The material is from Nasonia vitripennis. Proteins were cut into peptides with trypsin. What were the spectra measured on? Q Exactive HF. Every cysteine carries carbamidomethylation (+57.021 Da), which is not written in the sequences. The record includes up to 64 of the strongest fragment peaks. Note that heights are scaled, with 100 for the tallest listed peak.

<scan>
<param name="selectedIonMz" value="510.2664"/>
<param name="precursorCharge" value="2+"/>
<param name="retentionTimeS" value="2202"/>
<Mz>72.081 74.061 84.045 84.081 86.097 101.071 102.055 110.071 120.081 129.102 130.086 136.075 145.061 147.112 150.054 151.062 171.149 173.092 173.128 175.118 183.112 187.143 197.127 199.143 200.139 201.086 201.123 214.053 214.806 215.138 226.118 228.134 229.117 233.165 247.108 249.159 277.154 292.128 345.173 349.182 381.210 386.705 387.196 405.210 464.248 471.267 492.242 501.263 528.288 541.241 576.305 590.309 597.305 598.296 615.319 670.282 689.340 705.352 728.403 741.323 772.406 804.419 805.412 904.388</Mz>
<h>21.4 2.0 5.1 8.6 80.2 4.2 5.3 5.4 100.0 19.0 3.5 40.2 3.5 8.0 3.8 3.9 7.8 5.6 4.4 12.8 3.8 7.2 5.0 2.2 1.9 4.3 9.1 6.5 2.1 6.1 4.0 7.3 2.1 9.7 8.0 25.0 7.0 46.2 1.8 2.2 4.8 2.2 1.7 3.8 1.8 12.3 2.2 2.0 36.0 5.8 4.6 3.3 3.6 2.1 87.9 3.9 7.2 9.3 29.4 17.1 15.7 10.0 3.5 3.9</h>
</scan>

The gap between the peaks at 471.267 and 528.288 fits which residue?
Gap of 57.021 observed, consistent with residue mass 57.021 for glycine (G).

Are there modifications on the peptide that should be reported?
None to report.

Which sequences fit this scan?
{"SGFLSGPQAR": "99%"}

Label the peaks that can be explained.
175.118  y1
471.267  y4
528.288  y5
615.319  y6
728.403  y7
145.061  b2
292.128  b3
405.210  b4
492.242  b5
597.305  y6-H2O
598.296  y6-NH3
464.248  a5
501.263  prec-H2O++
173.128  LS-CO internal
183.112  LS-H2O internal
201.123  LS internal
226.118  PQ internal
84.045  Imm-Q-NH3
86.097  Imm-L/I
101.071  Imm-Q
120.081  Imm-F
Likely also present: LYAECFSK [z=2] - y1 147.112, b2 277.154, y3 381.210, y4 541.241, y5 670.282, y6 741.323, y7 904.388